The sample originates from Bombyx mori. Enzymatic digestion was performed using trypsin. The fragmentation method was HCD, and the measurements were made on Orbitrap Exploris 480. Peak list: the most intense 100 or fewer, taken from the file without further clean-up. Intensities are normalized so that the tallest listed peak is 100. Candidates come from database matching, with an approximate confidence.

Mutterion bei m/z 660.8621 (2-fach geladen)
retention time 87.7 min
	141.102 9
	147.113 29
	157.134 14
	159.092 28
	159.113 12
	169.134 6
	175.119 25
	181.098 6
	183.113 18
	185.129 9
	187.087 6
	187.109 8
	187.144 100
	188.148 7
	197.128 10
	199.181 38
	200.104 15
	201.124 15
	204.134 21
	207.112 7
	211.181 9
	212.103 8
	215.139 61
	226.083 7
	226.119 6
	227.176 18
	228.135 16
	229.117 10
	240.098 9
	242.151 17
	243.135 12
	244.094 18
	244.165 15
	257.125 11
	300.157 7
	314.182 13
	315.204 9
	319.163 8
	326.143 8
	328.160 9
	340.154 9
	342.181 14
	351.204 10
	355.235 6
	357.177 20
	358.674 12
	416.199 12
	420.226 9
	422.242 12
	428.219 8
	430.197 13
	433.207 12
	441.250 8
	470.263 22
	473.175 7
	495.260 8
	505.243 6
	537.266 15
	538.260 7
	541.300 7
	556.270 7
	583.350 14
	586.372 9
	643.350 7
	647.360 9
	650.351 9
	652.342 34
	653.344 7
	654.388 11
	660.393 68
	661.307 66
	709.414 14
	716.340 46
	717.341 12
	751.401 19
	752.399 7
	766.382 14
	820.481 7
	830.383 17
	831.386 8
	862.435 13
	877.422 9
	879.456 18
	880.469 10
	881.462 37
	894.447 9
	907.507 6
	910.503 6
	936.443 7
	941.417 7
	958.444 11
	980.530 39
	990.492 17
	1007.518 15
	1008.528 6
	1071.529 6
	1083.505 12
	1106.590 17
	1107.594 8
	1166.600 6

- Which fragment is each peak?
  [(147.113, "y1 +K"), (204.134, "y2 +G"), (351.204, "y3 +F"), (422.242, "y4 +A"), (537.266, "y5 +D"), (650.351, "y6 +I"), (751.401, "y7 +T"), (879.456, "y8 +Q"), (1007.518, "y9 +Q"), (1106.590, "y10 +V"), (215.139, "b2 +TI"), (187.109, "y2-NH3"), (862.435, "y8-NH3"), (990.492, "y9-NH3"), (495.260, "y9-H2O++"), (197.128, "b2-H2O"), (187.144, "a2"), (652.342, "prec-NH3++"), (300.157, "IDA internal"), (188.148, "a2 isotope"), (752.399, "y7 isotope"), (1008.528, "y9 isotope"), (1107.594, "y10 isotope")]

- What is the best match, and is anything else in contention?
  {"TIVQQTIDAFGK": "99%"}
Likely also present: ILQDIAQQLQNPNNM[Oxidation]PK (3+, m/z 661.01): b2 227.176, y2 244.165, b3 355.235, b4 470.263, y4 505.243, y6 716.340, y7 830.383, b8 910.503, y8 958.444, y9 1071.529